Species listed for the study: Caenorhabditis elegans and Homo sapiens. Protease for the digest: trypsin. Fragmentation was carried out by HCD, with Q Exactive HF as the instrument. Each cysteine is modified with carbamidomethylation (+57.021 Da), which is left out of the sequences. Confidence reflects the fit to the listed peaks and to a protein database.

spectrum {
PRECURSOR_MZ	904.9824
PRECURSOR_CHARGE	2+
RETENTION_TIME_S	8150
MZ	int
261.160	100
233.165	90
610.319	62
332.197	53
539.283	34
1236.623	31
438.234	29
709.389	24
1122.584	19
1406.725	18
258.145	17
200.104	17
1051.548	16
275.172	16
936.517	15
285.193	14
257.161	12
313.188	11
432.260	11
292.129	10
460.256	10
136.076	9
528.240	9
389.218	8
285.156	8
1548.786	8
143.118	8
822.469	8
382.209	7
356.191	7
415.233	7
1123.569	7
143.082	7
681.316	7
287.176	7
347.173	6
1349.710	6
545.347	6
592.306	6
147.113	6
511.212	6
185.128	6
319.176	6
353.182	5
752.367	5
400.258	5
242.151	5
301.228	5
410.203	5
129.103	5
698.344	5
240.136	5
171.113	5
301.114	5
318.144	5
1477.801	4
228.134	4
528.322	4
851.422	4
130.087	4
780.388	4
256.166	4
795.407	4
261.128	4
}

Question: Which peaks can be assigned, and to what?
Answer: {"147.113": "y1 +K", "275.172": "y2 +Q", "438.234": "y3 +Y", "539.283": "y4 +T", "610.319": "y5 +A", "709.389": "y6 +V", "822.469": "y7 +L", "936.517": "y8 +N", "1051.548": "y9 +D", "1122.584": "y10 +A", "1236.623": "y11 +N", "1349.710": "y12 +L", "1406.725": "y13 +G", "261.160": "b2 +FL", "332.197": "b3 +A", "460.256": "b5 +AG", "129.103": "y1-H2O", "130.087": "y1-NH3", "257.161": "y2-H2O", "258.145": "y2-NH3", "592.306": "y5-H2O", "233.165": "a2", "432.260": "a5", "143.082": "int AA", "143.118": "int GL-CO", "171.113": "int GL", "185.128": "int LA", "200.104": "int AAG", "228.134": "int LN", "242.151": "int AGL", "256.166": "int LAA", "285.156": "int GLN", "292.129": "int YQ", "301.114": "int NAD", "313.188": "int LAAG", "356.191": "int AGLN", "136.076": "imm(Y)"}

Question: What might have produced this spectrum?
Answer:
#1 FLAAGLNADNLVATYQK (confidence 99%)